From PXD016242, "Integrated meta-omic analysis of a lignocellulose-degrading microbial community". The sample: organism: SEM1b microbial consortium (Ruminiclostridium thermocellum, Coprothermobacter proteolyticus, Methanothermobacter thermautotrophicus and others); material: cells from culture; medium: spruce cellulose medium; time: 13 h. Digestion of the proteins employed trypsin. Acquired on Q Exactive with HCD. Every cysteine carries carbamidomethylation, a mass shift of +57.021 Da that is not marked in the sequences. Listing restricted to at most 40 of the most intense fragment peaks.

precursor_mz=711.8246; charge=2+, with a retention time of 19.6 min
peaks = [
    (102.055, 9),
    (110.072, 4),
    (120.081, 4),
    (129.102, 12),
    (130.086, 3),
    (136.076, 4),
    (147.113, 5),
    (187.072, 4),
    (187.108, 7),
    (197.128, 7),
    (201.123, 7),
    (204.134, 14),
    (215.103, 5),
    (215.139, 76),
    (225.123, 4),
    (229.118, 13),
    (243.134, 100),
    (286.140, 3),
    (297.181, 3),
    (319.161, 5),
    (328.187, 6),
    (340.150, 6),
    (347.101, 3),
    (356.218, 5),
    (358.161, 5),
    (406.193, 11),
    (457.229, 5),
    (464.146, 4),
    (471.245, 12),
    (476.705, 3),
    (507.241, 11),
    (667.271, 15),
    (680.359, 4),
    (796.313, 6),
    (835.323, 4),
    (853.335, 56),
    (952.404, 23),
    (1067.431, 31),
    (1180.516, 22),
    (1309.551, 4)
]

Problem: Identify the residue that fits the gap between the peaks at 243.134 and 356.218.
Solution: The two peaks differ by 113.084; this matches leucine or isoleucine (L/I), residue mass 113.084.

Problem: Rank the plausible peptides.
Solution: LEIDVGECTSDGK (near certain)

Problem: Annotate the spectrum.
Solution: b2 243.134 | a2 215.139 | y8 853.335 | y10 1067.431 | y9 952.404 | y11 1180.516 | y6 667.271 | y2 204.134 | internal ID 229.118 | b4 471.245 | y1-H2O 129.102 | y5 507.241 | y4 406.193 | imm. E 102.055 | y2-NH3 187.108 | internal ID-CO 201.123 | internal IDV 328.187 | y7 796.313 | internal EID-H2O 340.150 | y3 319.161 | y1 147.113 | internal EID 358.161 | internal EIDV 457.229 | internal DV 215.103 | b3 356.218 | b2-H2O 225.123 | y8-H2O 835.323 | internal CTSD 464.146 | internal GE 187.072 | y12 1309.551 | internal GEC 347.101 | internal VGE 286.140 | y1-NH3 130.086 | y9++ 476.705

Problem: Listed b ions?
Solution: b2, b3 and b4.